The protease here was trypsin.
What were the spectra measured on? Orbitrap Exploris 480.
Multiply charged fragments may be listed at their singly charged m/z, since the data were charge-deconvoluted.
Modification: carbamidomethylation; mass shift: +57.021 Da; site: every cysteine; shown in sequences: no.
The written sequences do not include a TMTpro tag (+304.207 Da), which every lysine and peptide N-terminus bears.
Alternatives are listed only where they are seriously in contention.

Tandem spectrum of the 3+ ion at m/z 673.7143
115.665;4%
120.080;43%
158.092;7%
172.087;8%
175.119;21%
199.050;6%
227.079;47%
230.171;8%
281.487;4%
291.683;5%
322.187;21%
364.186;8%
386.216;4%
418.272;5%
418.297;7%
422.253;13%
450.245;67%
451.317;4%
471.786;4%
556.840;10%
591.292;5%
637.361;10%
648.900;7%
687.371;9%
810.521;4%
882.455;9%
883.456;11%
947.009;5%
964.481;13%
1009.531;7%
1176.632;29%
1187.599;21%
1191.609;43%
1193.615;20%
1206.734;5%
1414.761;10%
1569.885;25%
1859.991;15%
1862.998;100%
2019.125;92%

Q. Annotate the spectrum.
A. 175.119 (y1 +R) | 322.187 (y2 +F) | 450.245 (y4 +AG) | 964.481 (y10) | 1176.632 (y12 +VL) | 418.297 (b1 +I) | 422.253 (b5++) | 471.786 (b6++ +V) | 556.840 (b8++ +LG) | 648.900 (b10++ +AL) | 1569.885 (b13 +TGD) | 158.092 (y1-NH3) | 2019.125 (precursor) | 120.080 (imm(F))

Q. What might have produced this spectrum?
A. IRPGDVLGALTGDAGFR
Match confidence: very high

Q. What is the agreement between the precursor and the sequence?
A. Error -1.1 ppm vs. calculated m/z 673.7151.